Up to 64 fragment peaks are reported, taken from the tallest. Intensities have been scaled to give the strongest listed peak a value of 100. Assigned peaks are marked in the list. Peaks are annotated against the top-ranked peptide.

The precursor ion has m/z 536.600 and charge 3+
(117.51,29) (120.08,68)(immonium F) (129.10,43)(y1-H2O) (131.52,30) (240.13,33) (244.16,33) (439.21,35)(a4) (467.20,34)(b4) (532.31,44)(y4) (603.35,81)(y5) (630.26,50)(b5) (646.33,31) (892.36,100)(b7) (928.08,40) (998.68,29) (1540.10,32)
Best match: (pyro)-QFAHYFDLAEKQK
Match probability: 90%
Modifications: cyclisation to pyroglutamate on the N-terminus; Calculated monoisotopic mass: 1606.7780 Da; Intensity explained: 64%; Bond coverage: 5 of 12; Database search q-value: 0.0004; Protein match: Small ribosomal subunit protein uS4 (rpsD, A0A4P9CAH6); Location: 74-86; Taxon: Eubacterium maltosivorans; Observed mass: 1606.778 Da

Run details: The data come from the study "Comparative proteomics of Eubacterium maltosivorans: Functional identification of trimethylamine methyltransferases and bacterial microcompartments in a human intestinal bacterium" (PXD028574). Sample organism: Eubacterium maltosivorans. The sample: material: cells; medium: basal medium with 2.5 g/L peptone and 2.5 g/L yeast extract; time: late exponential phase. Proteolysis was carried out with trypsin. Instrument: Orbitrap Exploris 480; fragmentation: HCD.